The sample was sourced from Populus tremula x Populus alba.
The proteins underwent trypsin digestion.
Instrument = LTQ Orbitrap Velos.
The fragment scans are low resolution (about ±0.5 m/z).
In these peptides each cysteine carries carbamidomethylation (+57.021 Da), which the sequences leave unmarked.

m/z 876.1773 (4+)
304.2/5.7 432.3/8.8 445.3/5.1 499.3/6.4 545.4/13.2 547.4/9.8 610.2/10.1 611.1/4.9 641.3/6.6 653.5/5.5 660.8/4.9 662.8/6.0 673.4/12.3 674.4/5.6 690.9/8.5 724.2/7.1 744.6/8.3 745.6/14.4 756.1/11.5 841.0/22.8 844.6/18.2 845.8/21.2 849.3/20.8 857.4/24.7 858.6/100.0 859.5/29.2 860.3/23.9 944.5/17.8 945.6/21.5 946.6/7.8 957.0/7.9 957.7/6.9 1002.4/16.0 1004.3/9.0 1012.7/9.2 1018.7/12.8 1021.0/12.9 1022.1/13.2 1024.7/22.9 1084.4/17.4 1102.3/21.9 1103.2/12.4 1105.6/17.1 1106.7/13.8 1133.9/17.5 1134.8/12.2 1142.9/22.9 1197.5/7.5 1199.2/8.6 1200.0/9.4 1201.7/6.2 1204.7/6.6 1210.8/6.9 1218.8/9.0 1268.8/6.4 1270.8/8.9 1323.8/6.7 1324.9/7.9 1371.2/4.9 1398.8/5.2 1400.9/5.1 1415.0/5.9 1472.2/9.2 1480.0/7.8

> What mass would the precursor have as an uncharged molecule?
3500.680 Da, calculated as (m/z − 1.00728) × 4.

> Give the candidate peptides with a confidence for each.
VVNSVIM(ox)NHVTIGDGCSIQGSVICSNAQLQER
Estimated confidence: high, 98%
Could also be: none

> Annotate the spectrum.
304.2: y2+, 432.3: y3+, 545.4: y4+, 673.4: y5+, 744.6: y6+, 858.6: y7+, 945.6: y8+, 1105.6: y9+, 1218.8: y10+, 610.2: y10++, 1004.3: y18++, 1102.3: y30+++, 499.3: b5+, 1210.8: b11+, 1323.8: b12+, 690.9: b13++, 857.4: b16++, 957.0: b18++, 1021.0: b19++, 1142.9: b22++, 1199.2: b23++, 1201.7: y10-NH3+, 674.4: y5+ M+1, 859.5: y7+ M+1, 946.6: y8+ M+1, 1106.7: y9+ M+1

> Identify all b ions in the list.
b5, b11, b12, b13, b16, b18, b19, b22 and b23.